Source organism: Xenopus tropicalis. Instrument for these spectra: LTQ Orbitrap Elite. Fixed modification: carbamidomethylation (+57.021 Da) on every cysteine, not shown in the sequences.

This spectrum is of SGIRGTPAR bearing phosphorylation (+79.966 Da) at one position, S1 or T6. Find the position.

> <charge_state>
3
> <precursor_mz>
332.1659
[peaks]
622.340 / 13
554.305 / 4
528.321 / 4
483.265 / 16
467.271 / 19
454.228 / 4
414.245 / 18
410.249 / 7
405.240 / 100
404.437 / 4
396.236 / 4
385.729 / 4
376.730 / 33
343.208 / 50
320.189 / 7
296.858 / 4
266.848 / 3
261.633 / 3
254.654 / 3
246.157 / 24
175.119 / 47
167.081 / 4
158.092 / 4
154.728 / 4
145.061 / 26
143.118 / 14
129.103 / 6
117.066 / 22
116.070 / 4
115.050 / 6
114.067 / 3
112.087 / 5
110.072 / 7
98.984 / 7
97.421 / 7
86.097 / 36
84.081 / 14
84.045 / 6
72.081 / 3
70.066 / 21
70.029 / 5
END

With the modification on T6 there is a fit to b2 at 145.061 and y8 2+ at 454.228; with it on S1 there is not. T6 is the site: SGIRGT[+79.9663]PAR.

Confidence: near certain
Annotation: 70.066 [immonium P], 86.097 [immonium L/I], 112.087 [immonium R-NH3], 117.066 [a2], 145.061 [b2], 158.092 [y1-NH3], 175.119 [y1], 246.157 [y2], 320.189 [y6-H3PO4 2+], 343.208 [y3], 376.730 [y7-H3PO4 2+], 396.236 [b4-H2O], 405.240 [y8-H3PO4 2+], 414.245 [b4], 454.228 [y8 2+], 483.265 [y5-H3PO4], 554.305 [b6-H3PO4]